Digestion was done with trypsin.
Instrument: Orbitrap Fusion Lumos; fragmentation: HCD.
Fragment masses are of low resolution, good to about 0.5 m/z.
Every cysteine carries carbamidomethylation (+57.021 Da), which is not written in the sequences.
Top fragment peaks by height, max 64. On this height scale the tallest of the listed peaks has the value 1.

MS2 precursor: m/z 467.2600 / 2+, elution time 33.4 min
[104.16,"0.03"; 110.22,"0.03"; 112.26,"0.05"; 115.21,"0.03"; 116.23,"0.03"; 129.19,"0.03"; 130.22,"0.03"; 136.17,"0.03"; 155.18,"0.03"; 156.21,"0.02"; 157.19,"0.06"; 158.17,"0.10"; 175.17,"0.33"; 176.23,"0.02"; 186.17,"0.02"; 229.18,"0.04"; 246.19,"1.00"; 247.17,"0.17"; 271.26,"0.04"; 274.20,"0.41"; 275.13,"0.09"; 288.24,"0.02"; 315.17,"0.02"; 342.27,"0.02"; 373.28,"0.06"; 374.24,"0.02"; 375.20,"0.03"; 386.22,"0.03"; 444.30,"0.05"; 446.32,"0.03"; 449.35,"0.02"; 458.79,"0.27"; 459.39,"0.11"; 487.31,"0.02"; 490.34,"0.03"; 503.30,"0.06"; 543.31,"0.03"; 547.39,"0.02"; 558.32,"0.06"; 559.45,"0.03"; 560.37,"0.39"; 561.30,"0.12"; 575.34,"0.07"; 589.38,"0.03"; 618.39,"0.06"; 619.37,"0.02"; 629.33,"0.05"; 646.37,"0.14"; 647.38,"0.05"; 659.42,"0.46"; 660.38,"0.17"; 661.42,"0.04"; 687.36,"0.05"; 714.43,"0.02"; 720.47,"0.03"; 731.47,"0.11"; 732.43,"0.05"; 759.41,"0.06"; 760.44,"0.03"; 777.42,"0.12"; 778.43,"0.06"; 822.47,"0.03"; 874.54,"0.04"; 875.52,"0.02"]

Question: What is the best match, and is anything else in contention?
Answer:
1. RGMVMALR (confident, 99%)

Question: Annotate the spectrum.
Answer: 104.16 = Imm-M, 129.19 = a(1), 157.19 = y(1)-H2O, 158.17 = y(1)-NH3, 175.17 = y(1), 186.17 = a(2), 271.26 = y(2)-NH3, 288.24 = y(2), 342.27 = y(3)-NH3, 444.30 = b(4), 490.34 = y(4), 558.32 = b(5)-NH3, 559.45 = b(5)-NH3+i, 575.34 = b(5), 589.38 = y(5), 618.39 = a(6), 629.33 = b(6)-NH3, 646.37 = b(6), 647.38 = b(6)+i, 720.47 = y(6), 731.47 = a(7), 759.41 = b(7), 777.42 = y(7), 778.43 = y(7)+i